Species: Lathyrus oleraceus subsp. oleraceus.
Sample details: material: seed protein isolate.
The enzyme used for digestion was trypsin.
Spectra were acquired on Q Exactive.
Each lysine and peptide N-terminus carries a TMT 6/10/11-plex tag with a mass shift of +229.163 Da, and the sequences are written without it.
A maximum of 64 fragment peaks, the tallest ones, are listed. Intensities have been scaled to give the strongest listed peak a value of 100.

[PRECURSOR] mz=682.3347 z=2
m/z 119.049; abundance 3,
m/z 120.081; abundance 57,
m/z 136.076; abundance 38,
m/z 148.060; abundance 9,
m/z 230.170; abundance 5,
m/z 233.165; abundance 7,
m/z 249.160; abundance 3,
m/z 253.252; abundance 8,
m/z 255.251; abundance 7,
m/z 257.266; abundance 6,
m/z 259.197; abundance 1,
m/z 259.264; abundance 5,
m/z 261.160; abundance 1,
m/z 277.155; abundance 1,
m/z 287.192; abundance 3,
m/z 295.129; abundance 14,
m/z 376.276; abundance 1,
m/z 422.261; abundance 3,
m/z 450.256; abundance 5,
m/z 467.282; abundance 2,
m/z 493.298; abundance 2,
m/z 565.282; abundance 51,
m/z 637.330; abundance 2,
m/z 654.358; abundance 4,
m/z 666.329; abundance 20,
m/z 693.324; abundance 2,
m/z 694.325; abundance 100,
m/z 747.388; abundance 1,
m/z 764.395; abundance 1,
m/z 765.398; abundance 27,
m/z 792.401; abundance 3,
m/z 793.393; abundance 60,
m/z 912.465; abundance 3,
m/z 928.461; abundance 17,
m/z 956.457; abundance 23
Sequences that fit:
1) GYDEVYLFE	very strong, 99%
Theoretical neutral mass: 1362.6546 Da | Mass error: +0.2 ppm | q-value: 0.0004 | Taxon: Pisum sativum | Neutral mass: 1362.655 Da | Stretches of unproven order: none
Interpreted peaks:
* 120.081 = imm(F)
* 136.076 = imm(Y)
* 148.060 = y1
* 230.170 = intact tag
* 233.165 = int(LF-CO)
* 249.160 = int(YL-CO)
* 259.197 = a1
* 261.160 = int(LF)
* 277.155 = int(YL)
* 287.192 = b1
* 295.129 = y2
* 422.261 = a2
* 450.256 = b2
* 565.282 = b3
* 666.329 = a4
* 694.325 = b4
* 765.398 = a5
* 793.393 = b5
* 928.461 = a6
* 956.457 = b6